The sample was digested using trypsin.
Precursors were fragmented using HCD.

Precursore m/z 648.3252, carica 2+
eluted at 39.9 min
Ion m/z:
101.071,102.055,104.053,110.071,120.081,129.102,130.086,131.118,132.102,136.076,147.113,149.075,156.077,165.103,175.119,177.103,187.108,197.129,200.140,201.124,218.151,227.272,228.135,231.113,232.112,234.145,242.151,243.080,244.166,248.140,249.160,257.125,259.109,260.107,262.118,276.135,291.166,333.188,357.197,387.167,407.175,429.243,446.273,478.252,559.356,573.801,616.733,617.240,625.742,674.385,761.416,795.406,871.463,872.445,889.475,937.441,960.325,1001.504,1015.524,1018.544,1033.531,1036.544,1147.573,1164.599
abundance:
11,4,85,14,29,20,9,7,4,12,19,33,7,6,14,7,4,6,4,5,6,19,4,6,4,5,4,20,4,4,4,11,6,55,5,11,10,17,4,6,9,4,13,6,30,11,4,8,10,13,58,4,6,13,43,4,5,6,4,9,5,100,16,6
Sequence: MQFQSDILGTR
ID confidence: almost certain
Other contenders: n/a
Elemental formula: C55H90N16O18S | Precursor mass error: +1.4 ppm | Intensity explained: 64% | Bonds covered: 9 of 10 | Stretches of unproven order: G9-T10
Peak assignments:
Q immonium: 101.071
M immonium: 104.053
F immonium: 120.081
y1: 175.119
a2: 232.112
b2-NH3: 243.080
int. QF-CO: 248.140
b2: 260.107
int. QF: 276.135
y3: 333.188
b3: 407.175
y4-NH3: 429.243
y4: 446.273
y5: 559.356
y10-H2O 2+: 573.801
y6: 674.385
y7: 761.416
y8-H2O: 871.463
y8-NH3: 872.445
y8: 889.475
y9: 1036.544
y10-NH3: 1147.573
y10: 1164.599